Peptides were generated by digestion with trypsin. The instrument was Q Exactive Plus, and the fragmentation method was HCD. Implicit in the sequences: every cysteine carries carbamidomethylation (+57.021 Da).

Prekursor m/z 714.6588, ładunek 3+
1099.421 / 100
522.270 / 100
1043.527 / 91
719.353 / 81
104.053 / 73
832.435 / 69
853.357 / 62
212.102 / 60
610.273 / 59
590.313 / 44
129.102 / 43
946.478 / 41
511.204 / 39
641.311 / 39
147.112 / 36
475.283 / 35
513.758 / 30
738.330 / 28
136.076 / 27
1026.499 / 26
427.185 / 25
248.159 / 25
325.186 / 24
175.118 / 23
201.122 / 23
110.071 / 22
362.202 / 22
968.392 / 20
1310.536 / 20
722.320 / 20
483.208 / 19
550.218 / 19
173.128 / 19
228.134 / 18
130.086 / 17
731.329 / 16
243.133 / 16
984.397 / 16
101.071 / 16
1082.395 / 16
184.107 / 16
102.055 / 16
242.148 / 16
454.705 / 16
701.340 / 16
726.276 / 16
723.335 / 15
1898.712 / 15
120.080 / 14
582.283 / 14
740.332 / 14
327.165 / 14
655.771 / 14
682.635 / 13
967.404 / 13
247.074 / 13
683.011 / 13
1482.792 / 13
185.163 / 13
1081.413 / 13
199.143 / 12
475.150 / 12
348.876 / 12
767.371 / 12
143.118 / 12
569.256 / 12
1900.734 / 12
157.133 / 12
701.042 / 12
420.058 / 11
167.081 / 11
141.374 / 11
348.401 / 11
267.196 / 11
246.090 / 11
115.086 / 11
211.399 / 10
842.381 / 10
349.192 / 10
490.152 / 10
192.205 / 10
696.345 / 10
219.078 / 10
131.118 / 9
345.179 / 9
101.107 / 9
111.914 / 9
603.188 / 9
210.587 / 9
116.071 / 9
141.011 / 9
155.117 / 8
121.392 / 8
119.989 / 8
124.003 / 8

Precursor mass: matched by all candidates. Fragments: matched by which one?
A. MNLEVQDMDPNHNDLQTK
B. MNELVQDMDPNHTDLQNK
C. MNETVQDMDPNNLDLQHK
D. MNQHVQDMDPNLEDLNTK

MNQHVQDMDPNLEDLNTK, candidate D. Series b and y, matched ions: 3 for A, 2 for B, 2 for C and 20 for D.

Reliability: 99%
Peak assignments: 101.071 immonium Q | 101.107 immonium K | 102.055 immonium E | 104.053 immonium M | 110.071 immonium H | 116.071 y2-NH3^2 | 129.102 y1-H2O | 130.086 y1-NH3 | 147.112 y1 | 184.107 internal PN-CO | 212.102 internal PN | 219.078 internal DM-CO | 228.134 internal VQ | 243.133 internal LE | 246.090 b2 | 247.074 internal DM | 248.159 y2 | 325.186 internal PNL | 345.179 y3-NH3 | 362.202 y3 | 427.185 b7^2 | 475.283 y4 | 483.208 a4 | 511.204 b4 | 513.758 y9-NH3^2 | 522.270 y9^2 | 550.218 b9^2 | 569.256 internal PNLED | 582.283 a5 | 590.313 y5 | 610.273 b5 | 655.771 b11^2 | 701.340 y6-H2O | 719.353 y6 | 738.330 b6 | 832.435 y7 | 853.357 b7 | 946.478 y8 | 984.397 b8 | 1026.499 y9-NH3 | 1043.527 y9 | 1081.413 b9-H2O | 1082.395 b9-NH3 | 1099.421 b9